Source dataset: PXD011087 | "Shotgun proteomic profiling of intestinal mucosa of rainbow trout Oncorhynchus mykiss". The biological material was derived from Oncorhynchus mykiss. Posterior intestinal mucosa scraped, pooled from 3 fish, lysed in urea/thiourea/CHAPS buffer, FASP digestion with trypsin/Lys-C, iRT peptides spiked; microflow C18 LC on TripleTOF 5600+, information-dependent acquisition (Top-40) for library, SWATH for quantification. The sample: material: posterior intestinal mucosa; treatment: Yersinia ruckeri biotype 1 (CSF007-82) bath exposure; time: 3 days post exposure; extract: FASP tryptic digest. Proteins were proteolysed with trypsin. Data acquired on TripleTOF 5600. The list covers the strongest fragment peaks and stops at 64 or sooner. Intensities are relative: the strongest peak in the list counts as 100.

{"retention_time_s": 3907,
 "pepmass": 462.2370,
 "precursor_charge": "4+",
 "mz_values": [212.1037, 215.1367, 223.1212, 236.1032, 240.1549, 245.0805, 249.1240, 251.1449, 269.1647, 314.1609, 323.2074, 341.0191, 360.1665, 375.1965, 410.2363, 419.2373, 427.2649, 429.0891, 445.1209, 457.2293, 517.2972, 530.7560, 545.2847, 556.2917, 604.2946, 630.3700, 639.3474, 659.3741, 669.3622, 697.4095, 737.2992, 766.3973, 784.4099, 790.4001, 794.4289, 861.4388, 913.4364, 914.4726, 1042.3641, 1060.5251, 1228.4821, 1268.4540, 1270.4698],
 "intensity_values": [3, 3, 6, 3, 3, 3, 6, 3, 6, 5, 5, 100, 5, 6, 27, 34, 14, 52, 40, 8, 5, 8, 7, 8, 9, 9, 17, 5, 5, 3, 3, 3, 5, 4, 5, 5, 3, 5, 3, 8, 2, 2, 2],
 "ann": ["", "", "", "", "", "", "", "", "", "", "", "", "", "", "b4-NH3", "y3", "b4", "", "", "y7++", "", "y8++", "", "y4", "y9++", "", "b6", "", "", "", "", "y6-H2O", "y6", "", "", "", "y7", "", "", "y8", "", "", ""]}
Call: KIANPDFFEDLHPFR
Match probability: 99%
Modified residues: none
Cleavages seen: 7 of 14
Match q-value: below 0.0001
Neutral mass: 1844.919 Da
Order not fixed by the main ion series: K1-N4, P5-D6, D10-L11, P13-R15